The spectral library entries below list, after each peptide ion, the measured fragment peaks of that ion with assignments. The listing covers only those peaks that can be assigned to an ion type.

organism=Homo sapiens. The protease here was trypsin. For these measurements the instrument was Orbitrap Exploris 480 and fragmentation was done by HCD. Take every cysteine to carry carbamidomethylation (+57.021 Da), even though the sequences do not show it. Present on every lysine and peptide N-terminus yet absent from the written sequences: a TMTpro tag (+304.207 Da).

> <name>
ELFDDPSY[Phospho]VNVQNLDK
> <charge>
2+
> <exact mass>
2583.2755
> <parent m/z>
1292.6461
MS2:
102.0549: 0.05 (imm(E))
305.2149: 0.17 (whole tag)
406.2624: 0.06 (a1)
434.2571: 0.43 (b1)
451.3199: 0.45 (y1)
519.3459: 0.04 (a2)
547.3412: 0.25 (b2)
566.3467: 0.21 (y2)
641.2335: 0.03 (internal PSY[Phospho]VN)
666.4140: 0.05 (a3)
679.4311: 0.14 (y3)
694.4094: 0.13 (b3)
793.4736: 0.23 (y4)
809.4360: 0.37 (b4)
903.5214: 0.04 (y5-H2O)
904.5044: 0.08 (y5-NH3)
906.4527: 0.05 (b5-H2O)
921.5322: 0.21 (y5)
924.4630: 1.00 (b5)
1020.6003: 0.07 (y6)
1090.5383: 0.03 (b7-H2O)
1108.5487: 0.05 (b7)
1134.6438: 0.12 (y7)
1233.7124: 0.08 (y8)
1284.1415: 0.09 (precursor-NH3++)
1333.5669: 0.04 (b8-H2O)
1351.5776: 0.06 (b8)
1450.6475: 0.04 (b9)
1451.6498: 0.07 (b9 13C)
1564.6880: 0.04 (b10)
1565.6927: 0.05 (b10 13C)
1643.8107: 0.03 (y11-NH3)
1644.8052: 0.05 (y11-NH3 13C)
1660.8267: 0.13 (y11)
1661.8302: 0.22 (y11 13C)
1663.7598: 0.03 (b11)
1664.7611: 0.05 (b11 13C)
Posterior probability: 0.99